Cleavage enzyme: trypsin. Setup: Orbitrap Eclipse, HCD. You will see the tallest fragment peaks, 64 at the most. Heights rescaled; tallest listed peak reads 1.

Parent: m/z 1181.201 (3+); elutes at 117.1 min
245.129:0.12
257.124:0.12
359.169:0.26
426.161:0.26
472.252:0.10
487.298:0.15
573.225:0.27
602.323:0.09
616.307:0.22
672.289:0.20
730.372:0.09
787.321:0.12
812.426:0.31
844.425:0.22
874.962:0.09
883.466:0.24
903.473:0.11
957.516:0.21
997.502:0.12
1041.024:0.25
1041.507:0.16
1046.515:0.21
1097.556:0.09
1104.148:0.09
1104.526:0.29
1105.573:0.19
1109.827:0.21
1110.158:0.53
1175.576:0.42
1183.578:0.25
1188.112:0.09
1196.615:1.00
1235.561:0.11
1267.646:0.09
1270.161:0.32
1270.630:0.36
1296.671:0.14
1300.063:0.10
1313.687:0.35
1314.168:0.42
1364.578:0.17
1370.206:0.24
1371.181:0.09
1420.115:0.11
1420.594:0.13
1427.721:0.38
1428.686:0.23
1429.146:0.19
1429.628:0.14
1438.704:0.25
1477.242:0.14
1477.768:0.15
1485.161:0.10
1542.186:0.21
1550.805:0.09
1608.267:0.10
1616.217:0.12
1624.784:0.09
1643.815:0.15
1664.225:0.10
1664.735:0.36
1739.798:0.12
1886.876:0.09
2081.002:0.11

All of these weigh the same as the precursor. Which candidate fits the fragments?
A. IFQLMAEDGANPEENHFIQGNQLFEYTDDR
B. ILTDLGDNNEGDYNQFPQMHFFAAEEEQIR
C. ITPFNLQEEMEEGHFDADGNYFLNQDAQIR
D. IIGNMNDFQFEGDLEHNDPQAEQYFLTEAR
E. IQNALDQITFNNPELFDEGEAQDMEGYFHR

C, sequence ITPFNLQEEMEEGHFDADGNYFLNQDAQIR. Matched b and y fragment ions: 0 for A, 0 for B, 16 for C, 0 for D and 0 for E.

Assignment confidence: near certain
Fragment annotation:
- 487.298: y4
- 602.323: y5
- 730.372: y6
- 844.425: y7
- 957.516: y8
- 1109.827: y28³⁺
- 1110.158: y28³⁺+i
- 1235.561: y21²⁺
- 1267.646: y10
- 1300.063: y22²⁺
- 1364.578: y23²⁺
- 1420.115: y24-NH3²⁺
- 1438.704: y12
- 1485.161: y25²⁺
- 1542.186: y26²⁺
- 1624.784: y14
- 1664.225: y28²⁺
- 1664.735: y28²⁺+i
- 1739.798: y15
- 1886.876: y16